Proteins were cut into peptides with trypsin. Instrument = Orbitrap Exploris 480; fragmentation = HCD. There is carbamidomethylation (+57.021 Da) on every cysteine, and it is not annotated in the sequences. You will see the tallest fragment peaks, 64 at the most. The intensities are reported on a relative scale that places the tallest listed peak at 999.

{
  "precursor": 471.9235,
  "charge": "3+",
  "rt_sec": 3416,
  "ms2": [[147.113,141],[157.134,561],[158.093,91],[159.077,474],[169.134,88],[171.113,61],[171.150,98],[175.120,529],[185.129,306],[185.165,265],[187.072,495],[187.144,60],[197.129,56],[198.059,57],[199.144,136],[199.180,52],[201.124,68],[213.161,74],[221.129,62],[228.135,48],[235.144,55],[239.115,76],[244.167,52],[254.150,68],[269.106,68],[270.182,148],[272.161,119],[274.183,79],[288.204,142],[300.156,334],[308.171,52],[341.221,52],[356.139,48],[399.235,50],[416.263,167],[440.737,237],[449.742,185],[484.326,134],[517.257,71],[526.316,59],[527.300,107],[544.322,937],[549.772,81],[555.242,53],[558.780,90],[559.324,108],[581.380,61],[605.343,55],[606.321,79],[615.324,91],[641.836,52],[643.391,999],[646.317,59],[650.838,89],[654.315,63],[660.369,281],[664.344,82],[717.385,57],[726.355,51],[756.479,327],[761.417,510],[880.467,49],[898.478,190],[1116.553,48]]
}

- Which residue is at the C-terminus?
  Arginine (R)

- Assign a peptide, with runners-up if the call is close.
  LALSMHTTSPTVR (confidence 0.99)

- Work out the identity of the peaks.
  157.134 = a2+, 158.093 = y1-NH3+, 175.120 = y1+, 185.129 = b2+, 228.135 = y4-NH3++, 254.150 = int. ALS-H2O, 272.161 = int. ALS, 356.139 = int. SMH, 440.737 = y8-H2O++, 449.742 = y8++, 549.772 = y10-H2O++, 558.780 = y10++, 559.324 = y5+, 606.321 = y11-H2O++, 615.324 = y11++, 641.836 = y12-H2O++, 650.838 = y12++, 660.369 = y6+, 761.417 = y7+, 880.467 = y8-H2O+, 898.478 = y8+, 1116.553 = y10+
Likely co-fragmented peptide: DALVQQLR, charge 2, m/z 471.77; its peaks: 187.072 = b2+, 288.204 = y2+, 300.156 = b3+, 416.263 = y3+, 544.322 = y4+, 643.391 = y5+, 756.479 = y6+